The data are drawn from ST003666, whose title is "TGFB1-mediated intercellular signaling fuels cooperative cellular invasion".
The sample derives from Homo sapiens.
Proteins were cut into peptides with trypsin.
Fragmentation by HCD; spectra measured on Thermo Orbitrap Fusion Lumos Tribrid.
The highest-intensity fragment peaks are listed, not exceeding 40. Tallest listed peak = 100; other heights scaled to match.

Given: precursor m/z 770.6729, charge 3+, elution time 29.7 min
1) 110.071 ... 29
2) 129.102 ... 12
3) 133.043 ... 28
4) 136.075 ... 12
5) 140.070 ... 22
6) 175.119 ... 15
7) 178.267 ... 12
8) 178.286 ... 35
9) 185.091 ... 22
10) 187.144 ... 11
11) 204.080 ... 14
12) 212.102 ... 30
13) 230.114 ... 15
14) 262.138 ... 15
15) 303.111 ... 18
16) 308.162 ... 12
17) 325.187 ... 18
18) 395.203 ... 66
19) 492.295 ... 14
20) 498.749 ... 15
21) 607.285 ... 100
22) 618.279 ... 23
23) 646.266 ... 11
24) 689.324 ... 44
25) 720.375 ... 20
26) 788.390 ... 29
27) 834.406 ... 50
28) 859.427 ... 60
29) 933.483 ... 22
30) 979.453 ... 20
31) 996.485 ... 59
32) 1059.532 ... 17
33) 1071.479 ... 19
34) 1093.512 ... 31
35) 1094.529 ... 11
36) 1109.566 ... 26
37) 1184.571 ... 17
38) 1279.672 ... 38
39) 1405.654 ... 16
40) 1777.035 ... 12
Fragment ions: y1+ at 175.119 | y3+ at 395.203 | y5+ at 607.285 | y6+ at 720.375 | y7+ at 834.406 | y8+ at 933.483 | y9+ at 1093.512 | y13+ at 1405.654 | b3+ at 303.111 | b7+ at 646.266 | a1+ at 133.043 | a2+ at 204.080 | internal GPG at 212.102 | internal NLP at 325.187 | immonium Y at 136.075
What it could be:
* C[Carbamidomethyl]AAGATNVC[Carbamidomethyl]GPGTC[Carbamidomethyl]VNLPDGYR, 90%
Chemical formula: C93H148N30O33S3; Calculated monoisotopic mass: 2308.9987 Da; Mass error: -0.8 ppm; Bonds covered: 10 of 21; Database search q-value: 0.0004; Taxon: Homo sapiens; Precursor neutral mass: 2308.997 Da; Residues the ladder does not order: C1-A3, G4-N7, V8-C9, G10-T13, P18-D19, G20-Y21
Probable co-eluting peptide: QTIGNSC[Carbamidomethyl]GTIGLIHAVANNQDK/3 at m/z 771.05, with b2+ at 230.114 | y2+ at 262.138 | y6+ at 689.324 | y7+ at 788.390 | y8+ at 859.427 | y9+ at 996.485 | y10+ at 1109.566 | y12+ at 1279.672